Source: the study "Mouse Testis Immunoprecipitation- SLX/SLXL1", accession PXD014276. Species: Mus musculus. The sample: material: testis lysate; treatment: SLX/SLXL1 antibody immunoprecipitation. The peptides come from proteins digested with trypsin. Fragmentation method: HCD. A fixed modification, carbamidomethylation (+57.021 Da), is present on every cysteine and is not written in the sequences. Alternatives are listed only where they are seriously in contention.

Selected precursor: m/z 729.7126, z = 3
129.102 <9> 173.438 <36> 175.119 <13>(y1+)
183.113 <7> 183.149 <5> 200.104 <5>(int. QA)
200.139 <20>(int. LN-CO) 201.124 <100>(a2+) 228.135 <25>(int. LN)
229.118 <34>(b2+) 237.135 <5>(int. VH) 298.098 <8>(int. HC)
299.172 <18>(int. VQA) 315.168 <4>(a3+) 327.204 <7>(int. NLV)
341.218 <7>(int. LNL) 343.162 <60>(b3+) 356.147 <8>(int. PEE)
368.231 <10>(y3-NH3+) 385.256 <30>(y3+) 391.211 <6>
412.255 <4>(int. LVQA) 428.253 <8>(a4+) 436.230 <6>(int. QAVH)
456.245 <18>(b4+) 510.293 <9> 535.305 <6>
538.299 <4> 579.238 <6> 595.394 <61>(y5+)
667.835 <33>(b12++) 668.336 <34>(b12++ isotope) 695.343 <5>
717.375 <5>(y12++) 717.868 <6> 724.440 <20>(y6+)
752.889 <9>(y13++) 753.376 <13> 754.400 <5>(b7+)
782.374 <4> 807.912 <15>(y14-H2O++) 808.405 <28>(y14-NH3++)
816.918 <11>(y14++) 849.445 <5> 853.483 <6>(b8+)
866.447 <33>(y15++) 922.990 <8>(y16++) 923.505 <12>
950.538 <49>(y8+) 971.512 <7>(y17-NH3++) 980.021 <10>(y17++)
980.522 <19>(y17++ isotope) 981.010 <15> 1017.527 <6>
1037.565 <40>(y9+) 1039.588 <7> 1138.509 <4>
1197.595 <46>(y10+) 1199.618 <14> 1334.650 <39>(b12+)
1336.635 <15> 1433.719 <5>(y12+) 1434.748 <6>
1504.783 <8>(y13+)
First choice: DLNLVQAVHCSPEEPIPIR
Probability correct: 99%
Modified residues: only the fixed ones
Molecular formula: C95H155N27O30S
Mass error: +0.3 ppm
Matched intensity: 82%
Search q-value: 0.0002
Protein's organism: Mus musculus
Neutral mass: 2186.116 Da